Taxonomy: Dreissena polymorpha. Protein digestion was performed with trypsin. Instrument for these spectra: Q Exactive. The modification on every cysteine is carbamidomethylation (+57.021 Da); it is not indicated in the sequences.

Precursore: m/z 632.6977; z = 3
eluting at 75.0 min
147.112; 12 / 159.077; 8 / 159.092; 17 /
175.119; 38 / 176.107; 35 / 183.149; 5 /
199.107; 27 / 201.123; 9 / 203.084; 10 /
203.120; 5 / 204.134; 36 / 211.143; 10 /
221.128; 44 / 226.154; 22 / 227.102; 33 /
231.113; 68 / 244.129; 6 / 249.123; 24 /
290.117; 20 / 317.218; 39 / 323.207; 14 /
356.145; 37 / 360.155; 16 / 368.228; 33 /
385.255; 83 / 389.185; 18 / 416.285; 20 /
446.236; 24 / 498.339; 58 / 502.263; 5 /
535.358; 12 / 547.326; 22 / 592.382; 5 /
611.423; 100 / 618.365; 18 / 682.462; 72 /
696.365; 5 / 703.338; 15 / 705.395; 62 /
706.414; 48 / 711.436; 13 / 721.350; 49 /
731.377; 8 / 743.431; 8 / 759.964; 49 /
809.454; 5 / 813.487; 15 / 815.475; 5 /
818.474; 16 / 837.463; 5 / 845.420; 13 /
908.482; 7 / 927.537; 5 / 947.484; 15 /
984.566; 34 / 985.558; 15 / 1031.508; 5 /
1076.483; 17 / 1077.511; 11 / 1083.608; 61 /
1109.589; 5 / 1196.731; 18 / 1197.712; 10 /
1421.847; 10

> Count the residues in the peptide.
Length: 17 residues.

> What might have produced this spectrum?
FTEPPKLVGNMALLPLR
Est. probability: 99%

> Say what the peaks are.
175.119  y1+
385.255  y3+
498.339  y4+
611.423  y5+
682.462  y6+
927.537  y8+
984.566  y9+
711.436  y13++
759.964  y14++
249.123  b2+
368.228  y3-NH3+
815.475  y15-H2O++
231.113  b2-H2O+
360.155  b3-H2O+
221.128  a2+
183.149  int. LP-CO
199.107  int. EP-CO
203.084  int. MA
211.143  int. LP
226.154  int. PK
227.102  int. EP
323.207  int. PPK
535.358  int. PPKLV
592.382  int. PPKLVG

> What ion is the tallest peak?
m/z 611.423 is y5+: the last 5 residues (LLPLR), charge 1+.

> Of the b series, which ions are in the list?
b2.

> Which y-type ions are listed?
y1, y3, y4, y5, y6, y8, y9, y13 and y14.